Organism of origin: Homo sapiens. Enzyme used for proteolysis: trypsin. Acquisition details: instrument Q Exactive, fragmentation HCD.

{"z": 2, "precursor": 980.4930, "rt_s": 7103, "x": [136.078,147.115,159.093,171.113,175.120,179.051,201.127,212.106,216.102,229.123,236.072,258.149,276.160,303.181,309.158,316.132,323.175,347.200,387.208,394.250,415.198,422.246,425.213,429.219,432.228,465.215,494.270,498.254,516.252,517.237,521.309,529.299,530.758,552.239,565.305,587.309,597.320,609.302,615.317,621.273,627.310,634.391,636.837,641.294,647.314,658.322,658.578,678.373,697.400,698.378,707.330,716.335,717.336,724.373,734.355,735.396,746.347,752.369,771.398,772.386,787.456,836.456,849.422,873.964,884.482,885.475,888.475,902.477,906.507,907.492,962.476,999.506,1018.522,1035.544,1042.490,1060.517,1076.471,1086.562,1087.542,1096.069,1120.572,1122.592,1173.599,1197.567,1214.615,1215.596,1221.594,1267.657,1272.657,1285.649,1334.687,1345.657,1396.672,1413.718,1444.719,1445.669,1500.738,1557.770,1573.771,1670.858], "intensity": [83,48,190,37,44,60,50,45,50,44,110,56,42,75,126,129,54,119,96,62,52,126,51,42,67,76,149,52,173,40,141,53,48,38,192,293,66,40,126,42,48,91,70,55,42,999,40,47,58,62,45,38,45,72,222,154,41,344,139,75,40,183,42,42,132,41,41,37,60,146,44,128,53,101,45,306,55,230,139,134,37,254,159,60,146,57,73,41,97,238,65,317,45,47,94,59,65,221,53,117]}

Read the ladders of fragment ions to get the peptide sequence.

The precursor ion (m/z 980.4930, charge 2+) has a neutral mass of 1958.971 Da.

y series, C-terminal residue first, counted from water plus a proton (19.018):
y1 175.120: +156.102 = R
y2 303.181: +128.061 = Q
y3 432.228: +129.047 = E
y5 658.322: +226.094 = a gap, perhaps E + P
y6 771.398: +113.076 = L/I
y7 884.482: +113.084 = L/I
y8 999.506: +115.024 = D
y10 1214.615: +215.109 = a gap, perhaps K + S, or N + T, or Q + S
y11 1345.657: +131.042 = M
y12 1444.719: +99.062 = V
y13 1573.771: +129.052 = E
Step from the last y ion to MH+: 386.21 = an unresolved gap

From a start of one proton (1.007), the b ions read from the N-terminal end:
b2 201.127: +200.120 = a gap, perhaps L/I + S, or T + V
b3 387.208: +186.081 = W
b4 516.252: +129.044 = E
b5 615.317: +99.065 = V
b6 746.347: +131.030 = M
b? 1076.471: +330.124 = an unresolved gap

The steps fix {200.120}WEVM{215.109}DLL{226.094}EQR, where a mass stands for residues that they leave open. Leu and Ile weigh the same, so both are written L.

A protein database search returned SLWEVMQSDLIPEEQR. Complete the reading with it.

Gap 200.120 -> SL (200.116)
Gap 215.109 -> QS (215.091)
Gap 226.094 -> PE (226.095)
Its calculated mass is 1958.941 Da, and the precursor gives 1958.971.

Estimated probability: 99%
What each peak is:
mz,ion
159.093,imm W
175.120,y1
201.127,b2
303.181,y2
387.208,b3
415.198,y3-NH3
429.219,int(LWE)
432.228,y3
516.252,b4
597.320,b5-H2O
615.317,b5
641.294,y5-NH3
658.322,y5
746.347,b6
771.398,y6
884.482,y7
999.506,y8
1076.471,b9
1086.562,y9
1197.567,y10-NH3
1214.615,y10
1285.649,b11-NH3
1345.657,y11
1444.719,y12
1573.771,y13